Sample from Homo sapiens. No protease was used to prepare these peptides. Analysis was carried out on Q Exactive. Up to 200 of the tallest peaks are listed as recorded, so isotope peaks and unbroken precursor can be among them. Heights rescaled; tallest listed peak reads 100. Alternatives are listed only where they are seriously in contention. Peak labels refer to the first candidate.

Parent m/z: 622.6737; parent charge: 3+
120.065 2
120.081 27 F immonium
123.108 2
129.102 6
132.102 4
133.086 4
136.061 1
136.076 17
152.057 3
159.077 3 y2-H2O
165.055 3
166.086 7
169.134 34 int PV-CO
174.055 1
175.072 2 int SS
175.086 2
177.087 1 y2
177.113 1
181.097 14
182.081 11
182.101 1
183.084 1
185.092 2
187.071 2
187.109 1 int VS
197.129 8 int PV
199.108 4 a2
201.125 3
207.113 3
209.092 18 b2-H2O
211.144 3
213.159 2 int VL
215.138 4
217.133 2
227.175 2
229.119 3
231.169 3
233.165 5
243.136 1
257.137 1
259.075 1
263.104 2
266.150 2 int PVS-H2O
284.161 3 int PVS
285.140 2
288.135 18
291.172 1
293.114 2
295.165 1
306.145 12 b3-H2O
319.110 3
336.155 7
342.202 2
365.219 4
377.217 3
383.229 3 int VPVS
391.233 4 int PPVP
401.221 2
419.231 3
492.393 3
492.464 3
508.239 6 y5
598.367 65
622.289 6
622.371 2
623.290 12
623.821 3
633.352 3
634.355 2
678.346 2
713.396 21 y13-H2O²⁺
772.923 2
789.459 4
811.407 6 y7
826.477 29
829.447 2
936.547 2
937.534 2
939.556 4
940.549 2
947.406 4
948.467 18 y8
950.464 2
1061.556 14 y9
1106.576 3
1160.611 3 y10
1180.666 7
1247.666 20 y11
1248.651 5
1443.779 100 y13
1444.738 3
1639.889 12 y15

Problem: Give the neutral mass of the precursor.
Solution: Neutral mass: 1864.999 Da; formula: (m/z − 1.00728) × 3.

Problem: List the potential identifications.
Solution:
1. EPPVPVSVLHRFPFSSA | very high, 99%

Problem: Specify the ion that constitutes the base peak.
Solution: m/z 1443.779 is y13: the last 13 residues (PVSVLHRFPFSSA), charge 1+.

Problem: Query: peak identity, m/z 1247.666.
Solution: At m/z 1247.666: y11, corresponding to the last 11 residues (SVLHRFPFSSA), charge 1+.